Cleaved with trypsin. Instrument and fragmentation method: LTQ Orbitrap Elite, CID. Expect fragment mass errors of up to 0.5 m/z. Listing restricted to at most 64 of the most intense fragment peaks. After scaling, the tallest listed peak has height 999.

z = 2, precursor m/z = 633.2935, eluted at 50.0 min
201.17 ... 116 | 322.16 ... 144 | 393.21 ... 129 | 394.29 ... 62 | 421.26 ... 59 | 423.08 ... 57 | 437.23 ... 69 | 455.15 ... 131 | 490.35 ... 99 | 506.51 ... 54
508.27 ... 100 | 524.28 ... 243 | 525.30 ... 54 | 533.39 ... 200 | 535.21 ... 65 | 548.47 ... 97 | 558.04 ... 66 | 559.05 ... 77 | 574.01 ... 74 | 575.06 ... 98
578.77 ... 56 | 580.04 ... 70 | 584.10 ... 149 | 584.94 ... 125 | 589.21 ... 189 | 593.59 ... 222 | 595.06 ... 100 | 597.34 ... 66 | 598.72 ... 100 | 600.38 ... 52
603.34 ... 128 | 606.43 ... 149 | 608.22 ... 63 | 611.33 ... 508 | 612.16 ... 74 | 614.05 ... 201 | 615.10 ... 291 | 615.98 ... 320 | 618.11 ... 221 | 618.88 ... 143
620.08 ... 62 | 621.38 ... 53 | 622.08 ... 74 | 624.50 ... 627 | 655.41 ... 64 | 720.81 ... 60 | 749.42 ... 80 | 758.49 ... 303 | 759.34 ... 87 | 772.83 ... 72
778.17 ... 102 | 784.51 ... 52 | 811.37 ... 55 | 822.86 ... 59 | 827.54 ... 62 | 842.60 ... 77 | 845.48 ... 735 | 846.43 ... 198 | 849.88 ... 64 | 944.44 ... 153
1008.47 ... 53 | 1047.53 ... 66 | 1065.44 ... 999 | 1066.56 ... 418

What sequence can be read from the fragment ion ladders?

Precursor: m/z 633.2935; charge: 2+; neutral mass: 1264.572 Da.

Take water plus a proton (19.018) as the start and read the y series from the C-terminus:
y2 322.16: +303.14 = perhaps F + R, or M(+15.99) + R (order unknown)
y3 437.23: +115.07 = D
y4 524.28: +87.05 = S
y5 611.33: +87.05 = S
y6 758.49: +147.16 = F
y7 845.48: +86.99 = S
y8 1008.47: +162.99 = Y
y9 1065.44: +56.97 = G
From the last y ion up to MH+: 200.14 = perhaps A + E, or L/I + S, or T + V (order unknown)

Here is the b series, read from the N-terminus and starting from a proton (1.007):
b2 201.17: +200.16 = perhaps A + E, or L/I + S, or T + V (order unknown)
b4 421.26: +220.09 = perhaps G + Y (order unknown)
b5 508.27: +87.01 = S
b6 655.41: +147.14 = F
b(n) 944.44: +289.03 = perhaps C(+57.02) + E (order unknown)
Delta mass, final b ion to full peptide (MH+ minus water): 303.13 = perhaps F + R, or M(+15.99) + R (order unknown)

Sequence with mass gaps: {200.16}GYSFSSD{303.14}.

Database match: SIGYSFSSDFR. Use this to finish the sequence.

200.16 = SI (calculated 200.116)
303.14 = FR (calculated 303.170)
Calculated mass 1264.572 Da; observed 1264.572 Da.

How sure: 0.99
Annotated peaks: 322.16 [y2+], 437.23 [y3+], 524.28 [y4+], 611.33 [y5+], 758.49 [y6+], 845.48 [y7+], 1008.47 [y8+], 1065.44 [y9+], 533.39 [y9++], 201.17 [b2+], 421.26 [b4+], 508.27 [b5+], 655.41 [b6+], 944.44 [b9+], 827.54 [y7-H2O+], 1047.53 [y9-H2O+], 490.35 [b5-H2O+], 811.37 [b8-H2O+], 393.21 [a4+], 624.50 [parent-H2O++], 525.30 [y4+ iso1], 612.16 [y5+ iso1], 759.34 [y6+ iso1], 846.43 [y7+ iso1], 1066.56 [y9+ iso1]